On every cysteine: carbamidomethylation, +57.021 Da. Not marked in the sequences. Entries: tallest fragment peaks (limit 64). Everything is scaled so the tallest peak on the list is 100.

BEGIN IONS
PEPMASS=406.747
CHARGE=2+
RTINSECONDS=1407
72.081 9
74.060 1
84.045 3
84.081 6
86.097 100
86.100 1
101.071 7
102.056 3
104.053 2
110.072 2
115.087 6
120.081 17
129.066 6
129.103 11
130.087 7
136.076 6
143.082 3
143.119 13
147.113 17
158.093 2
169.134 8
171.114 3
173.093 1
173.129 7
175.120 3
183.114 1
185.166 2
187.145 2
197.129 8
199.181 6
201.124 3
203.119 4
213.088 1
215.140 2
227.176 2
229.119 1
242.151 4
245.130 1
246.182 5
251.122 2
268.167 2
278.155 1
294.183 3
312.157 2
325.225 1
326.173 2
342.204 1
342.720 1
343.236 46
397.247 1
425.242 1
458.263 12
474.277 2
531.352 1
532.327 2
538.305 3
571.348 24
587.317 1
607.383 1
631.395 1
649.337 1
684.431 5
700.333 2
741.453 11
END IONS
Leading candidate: AGILDPVK (0.99)
Chemical formula: C37H65N9O11; Theoretical neutral mass: 811.4804 Da; Cleavages seen: 7 of 7; Stretches of unproven order: none
Assignments:
72.081 → imm. V
84.081 → imm. K-NH3
86.097 → imm. L/I
101.071 → a2
129.066 → b2
129.103 → y1-H2O
130.087 → y1-NH3
143.119 → GI-CO internal
147.113 → y1
169.134 → PV-CO internal
171.114 → GI internal
197.129 → PV internal
199.181 → IL-CO internal
201.124 → LD-CO internal
213.088 → DP internal
227.176 → IL internal
229.119 → LD internal
242.151 → b3
246.182 → y2
312.157 → DPV internal
325.225 → y3-H2O
326.173 → LDP internal
342.204 → ILD internal
342.720 → y6++
343.236 → y3
425.242 → LDPV internal
458.263 → y4
571.348 → y5
684.431 → y6
741.453 → y7

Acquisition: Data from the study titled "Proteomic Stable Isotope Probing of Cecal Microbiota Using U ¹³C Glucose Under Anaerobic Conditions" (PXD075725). The sample: organism: mouse cecal microbiota; treatment: 100% U-13C glucose labelling; medium: deoxygenated M9 medium with 0.3 g/L sodium thioglycolate; setting: anaerobic incubation. Proteolysis: trypsin. Spectra from Orbitrap Fusion Lumos, fragmentation method HCD.